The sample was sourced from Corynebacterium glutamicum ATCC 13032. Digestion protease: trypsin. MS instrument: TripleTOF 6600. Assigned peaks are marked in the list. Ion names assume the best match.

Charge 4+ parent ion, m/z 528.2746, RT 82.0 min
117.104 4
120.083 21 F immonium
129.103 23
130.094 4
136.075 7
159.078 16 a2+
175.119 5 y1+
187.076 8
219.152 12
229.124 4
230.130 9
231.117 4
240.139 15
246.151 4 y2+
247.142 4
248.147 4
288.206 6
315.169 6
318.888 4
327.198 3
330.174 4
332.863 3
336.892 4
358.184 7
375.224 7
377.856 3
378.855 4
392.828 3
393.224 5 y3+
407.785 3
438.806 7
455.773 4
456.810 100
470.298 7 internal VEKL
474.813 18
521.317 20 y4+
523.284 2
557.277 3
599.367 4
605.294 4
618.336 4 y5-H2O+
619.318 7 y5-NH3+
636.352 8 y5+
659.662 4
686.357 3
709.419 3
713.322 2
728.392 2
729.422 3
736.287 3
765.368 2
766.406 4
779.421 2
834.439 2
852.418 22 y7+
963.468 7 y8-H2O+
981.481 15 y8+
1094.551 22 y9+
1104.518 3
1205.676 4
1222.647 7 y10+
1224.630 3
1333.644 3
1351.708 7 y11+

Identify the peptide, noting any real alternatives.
{"DAVVQFVEKLESEDKFAR": 0.99}

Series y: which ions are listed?
y1, y2, y3, y4, y5, y7, y8, y9, y10 and y11.

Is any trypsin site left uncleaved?
2: after K9 and K15.